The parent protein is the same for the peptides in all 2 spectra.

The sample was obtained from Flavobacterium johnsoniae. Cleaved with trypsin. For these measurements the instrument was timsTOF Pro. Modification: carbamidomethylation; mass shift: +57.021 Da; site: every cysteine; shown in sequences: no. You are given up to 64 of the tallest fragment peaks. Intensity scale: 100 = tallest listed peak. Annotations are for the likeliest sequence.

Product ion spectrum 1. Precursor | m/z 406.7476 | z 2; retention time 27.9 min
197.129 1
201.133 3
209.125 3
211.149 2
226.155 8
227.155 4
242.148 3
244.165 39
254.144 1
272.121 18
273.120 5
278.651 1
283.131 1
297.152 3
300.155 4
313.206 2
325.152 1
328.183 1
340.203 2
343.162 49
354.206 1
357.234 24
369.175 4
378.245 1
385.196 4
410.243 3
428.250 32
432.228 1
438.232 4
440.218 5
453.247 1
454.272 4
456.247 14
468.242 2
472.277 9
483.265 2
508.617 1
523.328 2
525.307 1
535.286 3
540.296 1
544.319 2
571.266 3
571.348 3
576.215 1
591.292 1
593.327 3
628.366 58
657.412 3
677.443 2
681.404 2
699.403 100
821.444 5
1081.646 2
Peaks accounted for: 226.155 -> y2-H2O | 242.148 -> b3 | 244.165 -> y2 | 343.162 -> internal-AGVD | 428.250 -> a5 | 438.232 -> b5-H2O | 456.247 -> b5 | 472.277 -> y4 | 571.348 -> y5 | 628.366 -> y6 | 699.403 -> y7
Likeliest peptide: IAGVDIPK
Estimated confidence: confident, 99%
Lower-ranked matches: nothing close

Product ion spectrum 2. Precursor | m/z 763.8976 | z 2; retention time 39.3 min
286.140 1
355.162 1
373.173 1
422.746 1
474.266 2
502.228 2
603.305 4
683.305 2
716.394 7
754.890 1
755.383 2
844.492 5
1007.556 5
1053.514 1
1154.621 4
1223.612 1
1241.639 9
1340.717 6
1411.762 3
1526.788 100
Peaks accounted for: 286.140 -> b3 | 355.162 -> b4-H2O | 373.173 -> b4 | 422.746 -> y7^2+ | 474.266 -> y4 | 502.228 -> b5-H2O | 603.305 -> y5 | 683.305 -> b6 | 716.394 -> y6 | 754.890 -> precursor-H2O^2+ | 755.383 -> precursor-NH3^2+ | 844.492 -> y7 | 1007.556 -> y8 | 1053.514 -> b9 | 1154.621 -> y9 | 1241.639 -> y10 | 1340.717 -> y11 | 1411.762 -> y12 | 1526.788 -> precursor
Likeliest peptide: DAVSFYKIEGELR
Estimated confidence: confident, 99%
Lower-ranked matches: nothing close

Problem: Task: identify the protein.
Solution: Small ribosomal subunit protein uS13 (rpsM, A5FN18).

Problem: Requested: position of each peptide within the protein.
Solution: IAGVDIPK (4-11), DAVSFYKIEGELR (58-70).

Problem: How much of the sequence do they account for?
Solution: Sequence coverage: 21/124 residues, 17%.